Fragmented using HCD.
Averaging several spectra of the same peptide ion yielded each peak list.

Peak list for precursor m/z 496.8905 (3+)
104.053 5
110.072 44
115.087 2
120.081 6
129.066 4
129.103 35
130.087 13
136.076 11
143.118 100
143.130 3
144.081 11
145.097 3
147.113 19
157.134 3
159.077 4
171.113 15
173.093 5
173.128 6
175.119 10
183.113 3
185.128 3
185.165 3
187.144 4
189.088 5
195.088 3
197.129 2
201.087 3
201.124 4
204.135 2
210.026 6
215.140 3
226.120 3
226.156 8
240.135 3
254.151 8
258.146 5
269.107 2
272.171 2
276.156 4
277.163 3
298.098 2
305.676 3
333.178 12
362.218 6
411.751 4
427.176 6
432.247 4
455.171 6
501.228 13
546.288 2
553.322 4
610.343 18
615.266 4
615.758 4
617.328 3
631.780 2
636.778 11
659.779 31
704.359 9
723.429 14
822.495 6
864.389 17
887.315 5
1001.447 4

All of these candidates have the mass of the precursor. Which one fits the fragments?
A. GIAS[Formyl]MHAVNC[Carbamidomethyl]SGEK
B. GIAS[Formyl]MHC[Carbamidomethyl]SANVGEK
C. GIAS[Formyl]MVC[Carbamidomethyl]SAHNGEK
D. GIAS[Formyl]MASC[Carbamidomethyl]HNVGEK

The answer is B.

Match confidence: almost certain
Peak identities: 104.053 imm. M; 110.072 imm. H; 129.103 y1-H2O; 130.087 y1-NH3; 143.118 a2; 147.113 y1; 157.134 internal IA-CO; 159.077 internal SA; 171.113 b2; 185.128 internal IA; 258.146 y2-H2O; 269.107 internal MH; 276.156 y2; 298.098 internal HC[Carbamidomethyl]; 333.178 y3; 432.247 y4; 455.171 internal AS[Formyl]MH; 501.228 y9(2+); 546.288 y5; 617.328 y6; 659.779 y12(2+); 704.359 y7; 864.389 y8; 1001.447 y9